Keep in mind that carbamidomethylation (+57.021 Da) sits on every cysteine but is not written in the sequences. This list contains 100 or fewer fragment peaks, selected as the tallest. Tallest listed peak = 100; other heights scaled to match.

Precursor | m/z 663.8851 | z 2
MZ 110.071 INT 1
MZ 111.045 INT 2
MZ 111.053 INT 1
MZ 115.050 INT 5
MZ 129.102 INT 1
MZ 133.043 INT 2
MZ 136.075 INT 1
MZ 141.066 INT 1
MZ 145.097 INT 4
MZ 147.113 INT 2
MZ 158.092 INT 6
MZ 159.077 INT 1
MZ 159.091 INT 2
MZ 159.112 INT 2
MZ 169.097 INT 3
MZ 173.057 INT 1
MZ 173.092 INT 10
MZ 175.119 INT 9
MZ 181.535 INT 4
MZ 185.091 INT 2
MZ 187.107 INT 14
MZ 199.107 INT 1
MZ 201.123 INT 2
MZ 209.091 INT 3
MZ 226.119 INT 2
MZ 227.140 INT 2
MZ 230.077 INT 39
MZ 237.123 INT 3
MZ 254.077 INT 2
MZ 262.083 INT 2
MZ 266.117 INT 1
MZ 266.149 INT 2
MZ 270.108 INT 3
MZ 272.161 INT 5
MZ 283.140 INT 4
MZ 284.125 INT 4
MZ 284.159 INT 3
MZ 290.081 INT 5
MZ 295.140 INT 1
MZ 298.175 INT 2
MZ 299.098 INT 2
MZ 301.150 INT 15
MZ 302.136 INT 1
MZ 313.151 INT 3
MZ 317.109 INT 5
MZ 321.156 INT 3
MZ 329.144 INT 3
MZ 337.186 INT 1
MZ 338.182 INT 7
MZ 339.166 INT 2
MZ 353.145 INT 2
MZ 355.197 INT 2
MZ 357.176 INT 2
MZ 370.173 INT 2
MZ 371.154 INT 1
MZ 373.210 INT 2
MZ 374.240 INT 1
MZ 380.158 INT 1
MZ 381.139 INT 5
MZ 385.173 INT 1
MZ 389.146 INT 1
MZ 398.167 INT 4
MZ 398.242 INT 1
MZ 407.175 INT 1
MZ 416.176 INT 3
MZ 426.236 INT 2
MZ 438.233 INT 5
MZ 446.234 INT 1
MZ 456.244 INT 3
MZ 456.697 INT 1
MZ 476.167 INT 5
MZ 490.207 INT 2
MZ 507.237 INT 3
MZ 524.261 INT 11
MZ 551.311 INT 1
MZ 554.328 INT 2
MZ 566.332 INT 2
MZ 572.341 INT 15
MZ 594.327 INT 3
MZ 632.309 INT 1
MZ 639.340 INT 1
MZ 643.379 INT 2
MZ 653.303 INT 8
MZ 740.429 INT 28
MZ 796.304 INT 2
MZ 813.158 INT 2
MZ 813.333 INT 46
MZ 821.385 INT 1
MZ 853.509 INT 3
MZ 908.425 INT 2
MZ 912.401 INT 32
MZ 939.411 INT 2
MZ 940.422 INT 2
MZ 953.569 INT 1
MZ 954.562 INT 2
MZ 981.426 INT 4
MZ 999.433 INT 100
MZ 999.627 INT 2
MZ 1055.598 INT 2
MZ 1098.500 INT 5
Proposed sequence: TAVTTIPAPTNLK (0.99)
Modified residues: none
Molecular formula: C59H103N15O19
Mass error: +0.1 ppm
Explained intensity: 15%
Backbone bonds with an ion: 9 of 12
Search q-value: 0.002
Precursor neutral mass: 1325.756 Da
Termini: one end was not made by the enzyme
Stretches of unproven order: T1-A2, P9-T10, N11-L12
Identified fragments:
y1-H2O+	129.102
a2+	145.097
y1+	147.113
b2+	173.092
b3+	272.161
b4-H2O+	355.197
b4+	373.210
y3+	374.240
b5-H2O+	456.244
y5-H2O+	554.328
y5+	572.341
y6+	643.379
y7+	740.429
y8+	853.509
y9+	954.562

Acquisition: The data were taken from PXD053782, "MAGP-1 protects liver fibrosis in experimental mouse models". This sample is of Mus musculus origin. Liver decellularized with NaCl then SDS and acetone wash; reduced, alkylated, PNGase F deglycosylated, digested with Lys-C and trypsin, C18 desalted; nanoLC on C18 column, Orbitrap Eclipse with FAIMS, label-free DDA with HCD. Conditions of this sample: material: liver extracellular matrix scaffold; genotype: wild type (Mfap2+/+ littermate); treatment: carbon tetrachloride (CCl4) injection; time: 8 weeks of CCl4; extract: decellularized insoluble matrix, in-solution digest. For digestion, trypsin was used. MS2 fragmentation method: HCD.